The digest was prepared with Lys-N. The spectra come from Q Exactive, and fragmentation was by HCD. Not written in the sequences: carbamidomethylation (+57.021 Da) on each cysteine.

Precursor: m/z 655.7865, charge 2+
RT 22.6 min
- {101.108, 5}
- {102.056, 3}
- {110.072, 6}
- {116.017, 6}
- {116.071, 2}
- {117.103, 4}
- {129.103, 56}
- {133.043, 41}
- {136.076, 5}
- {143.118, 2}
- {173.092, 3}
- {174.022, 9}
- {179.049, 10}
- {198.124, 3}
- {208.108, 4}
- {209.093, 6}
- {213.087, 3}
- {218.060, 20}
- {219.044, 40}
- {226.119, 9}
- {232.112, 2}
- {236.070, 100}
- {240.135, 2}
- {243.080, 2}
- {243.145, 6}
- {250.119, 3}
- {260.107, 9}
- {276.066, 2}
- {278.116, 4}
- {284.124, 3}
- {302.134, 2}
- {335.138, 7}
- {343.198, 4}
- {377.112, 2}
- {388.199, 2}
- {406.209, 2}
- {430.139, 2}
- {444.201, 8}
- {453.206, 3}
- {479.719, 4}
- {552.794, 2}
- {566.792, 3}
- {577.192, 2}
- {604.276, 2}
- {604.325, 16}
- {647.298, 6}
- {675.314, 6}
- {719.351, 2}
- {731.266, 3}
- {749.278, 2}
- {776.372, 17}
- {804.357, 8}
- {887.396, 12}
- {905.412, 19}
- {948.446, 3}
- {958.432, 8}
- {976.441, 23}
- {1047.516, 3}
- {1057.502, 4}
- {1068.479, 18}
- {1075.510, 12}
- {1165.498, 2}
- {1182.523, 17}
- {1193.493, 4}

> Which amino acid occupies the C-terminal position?
The residue is glycine (G).

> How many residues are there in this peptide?
Its length is 12 residues.

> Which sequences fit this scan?
KVDCTAETAVCG [90%]

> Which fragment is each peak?
y_2: 236.070
Imm-C(cam): 133.043
b_9: 976.441
y_2-H2O: 218.060
b_8: 905.412
b_10: 1075.510
b_8-H2O: 887.396
b_8-H2O^2: 444.201
b_9-H2O: 958.432
b_7: 804.357
y_3: 335.138
b_6: 675.314
a_1: 101.108
b_9-H2O^2: 479.719
b_3: 343.198
b_10-H2O: 1057.502
a_9: 948.446
Imm-E: 102.056
b_8^2: 453.206
a_10: 1047.516
internal TAE-H2O: 284.124
internal TAE: 302.134
internal DCT: 377.112
b_5: 604.276
Looks chimeric with: KNYEGDGRLVC (2+), giving y_1 179.049, b_2 243.145, y_2 278.116, b_3 406.209, y_5 604.325, y_6 719.351, y_7 776.372, y_9 1068.479, y_10 1182.523